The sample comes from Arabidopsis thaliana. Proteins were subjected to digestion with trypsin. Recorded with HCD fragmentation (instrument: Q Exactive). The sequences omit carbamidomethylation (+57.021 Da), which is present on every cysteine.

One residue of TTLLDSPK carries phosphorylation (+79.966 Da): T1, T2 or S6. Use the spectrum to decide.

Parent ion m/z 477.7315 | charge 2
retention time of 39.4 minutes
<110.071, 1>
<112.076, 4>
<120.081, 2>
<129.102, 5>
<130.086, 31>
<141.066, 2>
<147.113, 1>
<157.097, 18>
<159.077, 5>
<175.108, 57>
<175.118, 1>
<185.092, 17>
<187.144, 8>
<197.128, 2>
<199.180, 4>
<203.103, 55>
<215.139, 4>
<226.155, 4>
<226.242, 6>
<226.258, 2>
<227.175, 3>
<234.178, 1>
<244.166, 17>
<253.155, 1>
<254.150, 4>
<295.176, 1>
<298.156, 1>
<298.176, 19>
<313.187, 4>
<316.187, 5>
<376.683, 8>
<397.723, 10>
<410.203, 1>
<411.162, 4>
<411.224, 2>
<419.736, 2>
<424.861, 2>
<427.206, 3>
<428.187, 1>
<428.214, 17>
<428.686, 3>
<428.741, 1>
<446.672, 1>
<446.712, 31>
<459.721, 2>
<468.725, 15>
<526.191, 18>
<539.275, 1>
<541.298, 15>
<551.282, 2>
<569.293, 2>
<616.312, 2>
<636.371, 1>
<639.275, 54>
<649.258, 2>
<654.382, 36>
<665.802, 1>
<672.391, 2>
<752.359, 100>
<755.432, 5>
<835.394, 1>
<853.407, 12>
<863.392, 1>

The residue carrying it is S6: TTLLDS[Phospho]PK. b2 at 203.103, y5 at 639.275 and y6 at 752.359: consistent with S6, not with T2. The modification must be on S6, not on T1, to fit b2 at 203.103, y5 at 639.275 and y6 at 752.359.

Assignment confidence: 0.99
Annotated peaks:
129.102,y1-H2O
130.086,y1-NH3
147.113,y1
175.108,a2
185.092,b2-H2O
187.144,internal TL-CO
197.128,internal TL-H2O
199.180,internal LL-CO
203.103,b2
215.139,internal TL
226.155,y2-H2O
227.175,internal LL
244.166,y2
298.176,b3-H2O
313.187,y3-H3PO4
316.187,b3
376.683,y6^2+
411.162,y3
427.206,y7^2+
428.214,y4-H3PO4
428.741,precursor-H3PO4^2+
468.725,precursor-H2O^2+
526.191,y4
541.298,y5-H3PO4
639.275,y5
654.382,y6-H3PO4
752.359,y6
755.432,y7-H3PO4
835.394,y7-H2O
853.407,y7